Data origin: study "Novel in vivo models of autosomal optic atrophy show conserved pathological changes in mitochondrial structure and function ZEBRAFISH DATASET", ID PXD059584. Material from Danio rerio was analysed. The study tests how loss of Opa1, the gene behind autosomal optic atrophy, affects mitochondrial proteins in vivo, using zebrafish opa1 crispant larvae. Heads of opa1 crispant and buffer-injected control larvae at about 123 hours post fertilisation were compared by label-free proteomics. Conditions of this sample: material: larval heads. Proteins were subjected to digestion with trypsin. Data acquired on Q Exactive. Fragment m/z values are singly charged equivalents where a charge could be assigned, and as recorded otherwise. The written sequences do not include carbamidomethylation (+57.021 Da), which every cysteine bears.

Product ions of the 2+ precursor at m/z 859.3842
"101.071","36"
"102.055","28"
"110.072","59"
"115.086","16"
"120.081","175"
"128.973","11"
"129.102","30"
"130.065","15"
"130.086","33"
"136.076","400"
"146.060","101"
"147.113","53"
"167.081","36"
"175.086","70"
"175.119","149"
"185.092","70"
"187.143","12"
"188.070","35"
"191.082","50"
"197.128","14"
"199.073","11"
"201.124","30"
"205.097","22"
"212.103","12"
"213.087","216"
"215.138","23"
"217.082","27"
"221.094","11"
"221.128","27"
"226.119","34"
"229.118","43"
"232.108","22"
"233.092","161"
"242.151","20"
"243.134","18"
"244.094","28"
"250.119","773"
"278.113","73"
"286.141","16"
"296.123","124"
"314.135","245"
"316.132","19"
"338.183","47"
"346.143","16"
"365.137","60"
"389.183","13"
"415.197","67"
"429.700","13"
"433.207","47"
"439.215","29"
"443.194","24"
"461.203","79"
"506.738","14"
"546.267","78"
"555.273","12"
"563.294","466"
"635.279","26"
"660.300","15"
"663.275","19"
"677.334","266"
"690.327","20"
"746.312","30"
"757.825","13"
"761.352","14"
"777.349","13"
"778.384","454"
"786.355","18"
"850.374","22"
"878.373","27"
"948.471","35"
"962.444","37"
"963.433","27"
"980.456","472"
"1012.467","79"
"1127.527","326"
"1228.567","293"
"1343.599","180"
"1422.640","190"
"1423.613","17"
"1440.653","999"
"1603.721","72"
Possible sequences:
1. NYPDTFW[+15.9949]TNPQYR: 90%
PTMs: oxidation on W7; Molecular formula: C79H104N20O24; Mass error: +0.4 ppm; Intensity explained: 80%; Cleavages seen: 11 of 12; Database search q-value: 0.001; Taxon: Danio rerio; Neutral mass: 1716.754 Da; Order not fixed by the main ion series: P10-Q11
Assignments: 101.07 is imm Q, 120.08 is imm F, 136.08 is imm Y, 175.12 is y1, 185.09 is int PD-CO, 199.07 is int DT-H2O, 212.10 is int NP, 213.09 is int PD, 217.08 is int DT, 226.12 is int PQ, 250.12 is a2, 278.11 is b2, 296.12 is int PDT-H2O, 314.14 is int PDT, 338.18 is y2, 389.18 is int PQY, 461.20 is int PDTF, 546.27 is y4-NH3, 563.29 is y4, 663.28 is int PDTFW[+15.9949], 677.33 is y5, 761.35 is y6-NH3, 778.38 is y6, 850.37 is prec-H2O²⁺, 962.44 is y7-H2O, 963.43 is y7-NH3, 980.46 is y7, 1127.53 is y8, 1228.57 is y9, 1343.60 is y10, 1422.64 is y11-H2O, 1423.61 is y11-NH3, 1440.65 is y11, 1603.72 is y12